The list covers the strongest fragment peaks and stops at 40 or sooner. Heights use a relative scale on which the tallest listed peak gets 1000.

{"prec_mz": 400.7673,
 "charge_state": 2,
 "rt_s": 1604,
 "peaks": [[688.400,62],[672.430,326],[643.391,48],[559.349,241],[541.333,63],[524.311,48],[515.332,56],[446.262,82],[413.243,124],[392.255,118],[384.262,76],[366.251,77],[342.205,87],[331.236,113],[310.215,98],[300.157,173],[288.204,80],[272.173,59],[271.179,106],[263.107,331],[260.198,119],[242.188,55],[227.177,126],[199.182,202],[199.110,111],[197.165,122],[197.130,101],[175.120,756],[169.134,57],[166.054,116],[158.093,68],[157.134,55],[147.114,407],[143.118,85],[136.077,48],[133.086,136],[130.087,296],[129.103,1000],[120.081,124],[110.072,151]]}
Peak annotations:
- y1 +K, 147.114
- y2 +L, 260.198
- y3 +A, 331.236
- y4 +D, 446.262
- y5 +L, 559.349
- y6 +L, 672.430
- b2 +KL, 242.188
- b5 +LDA, 541.333
- y1-H2O, 129.103
- y1-NH3, 130.087
- b5-NH3, 524.311
- p-NH3++, 392.255
- internal LDA, 300.157
- internal LLD, 342.205
- internal LLDA, 413.243
Best candidate: KLLDALK (confidence 99%)
Modifications: none; Monoisotopic mass: 799.5167 Da; Cleavages seen: 6 of 6; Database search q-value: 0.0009; Protein: Altered inheritance of mitochondria protein 41, mitochondrial (AIM41, Q12032); Species: Saccharomyces cerevisiae; Observed mass: 799.520 Da; Residues the ladder does not order: none

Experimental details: Source species: Saccharomyces cerevisiae. Experimental condition: material: mitochondria; genotype: fmp40 deletion; method: Orbitrap Exploris 480, DDA positive mode. Enzyme: trypsin. Fragment ions were generated by HCD.